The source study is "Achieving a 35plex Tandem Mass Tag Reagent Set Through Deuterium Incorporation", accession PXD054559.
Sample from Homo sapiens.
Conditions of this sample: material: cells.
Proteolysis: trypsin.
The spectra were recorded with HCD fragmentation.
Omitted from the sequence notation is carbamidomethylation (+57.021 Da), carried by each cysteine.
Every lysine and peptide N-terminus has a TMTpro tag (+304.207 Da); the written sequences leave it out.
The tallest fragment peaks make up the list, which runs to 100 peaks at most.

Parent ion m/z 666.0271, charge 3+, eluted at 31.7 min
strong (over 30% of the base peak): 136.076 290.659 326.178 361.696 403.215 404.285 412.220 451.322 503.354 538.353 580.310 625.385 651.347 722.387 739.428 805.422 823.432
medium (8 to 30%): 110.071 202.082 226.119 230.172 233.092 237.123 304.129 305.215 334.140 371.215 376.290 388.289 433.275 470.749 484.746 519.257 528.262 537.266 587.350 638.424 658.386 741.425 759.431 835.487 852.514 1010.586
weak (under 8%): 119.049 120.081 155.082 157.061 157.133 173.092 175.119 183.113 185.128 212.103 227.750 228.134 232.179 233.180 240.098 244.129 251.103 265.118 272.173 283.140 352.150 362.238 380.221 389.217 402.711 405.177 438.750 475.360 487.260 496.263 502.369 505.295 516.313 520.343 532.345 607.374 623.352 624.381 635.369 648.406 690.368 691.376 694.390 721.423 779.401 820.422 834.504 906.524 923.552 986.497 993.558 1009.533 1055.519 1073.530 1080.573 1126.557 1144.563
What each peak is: [(451.322, "y1 +K"), (538.353, "y2 +S"), (625.385, "y3 +S"), (739.428, "y4 +N"), (852.514, "y5 +L"), (923.552, "y6 +A"), (1010.586, "y7 +S"), (362.238, "b1 +G"), (433.275, "b2 +A"), (580.310, "b3 +M(ox)"), (651.347, "b4 +A"), (722.387, "b5 +A"), (823.432, "b6 +T"), (986.497, "b7 +Y"), (1073.530, "b8 +S"), (1144.563, "b9 +A"), (520.343, "y2-H2O"), (607.374, "y3-H2O"), (721.423, "y4-H2O"), (834.504, "y5-H2O"), (835.487, "y5-NH3"), (906.524, "y6-NH3"), (993.558, "y7-NH3"), (516.313, "b3-CH4SO"), (587.350, "b4-CH4SO"), (658.386, "b5-CH4SO"), (759.431, "b6-CH4SO"), (805.422, "b6-H2O"), (1009.533, "b8-CH4SO"), (1055.519, "b8-H2O"), (1080.573, "b9-CH4SO"), (1126.557, "b9-H2O"), (623.352, "a4"), (694.390, "a5"), (155.082, "AT-H2O internal"), (157.133, "AL-CO internal"), (173.092, "AT internal"), (185.128, "AL internal"), (202.082, "NS internal"), (226.119, "AAT-H2O internal"), (228.134, "LN internal"), (233.092, "YS-H2O internal"), (237.123, "TY-CO internal"), (244.129, "AAT internal"), (251.103, "YS internal"), (265.118, "TY internal"), (334.140, "TYS-H2O internal"), (352.150, "TYS internal"), (136.076, "imm Y"), (305.215, "cleaved tag")]
What it could be:
- GAM(ox)AATYSALNSSK (prob. 0.99)
Theoretical neutral mass: 1995.0592 Da; Precursor error: +0.1 ppm; Matched intensity: 56%; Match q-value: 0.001; Protein: Ribosomal protein S6 kinase alpha-1 (RPS6KA1, Q15418); Protein positions: 696-709; Measured neutral mass: 1995.059 Da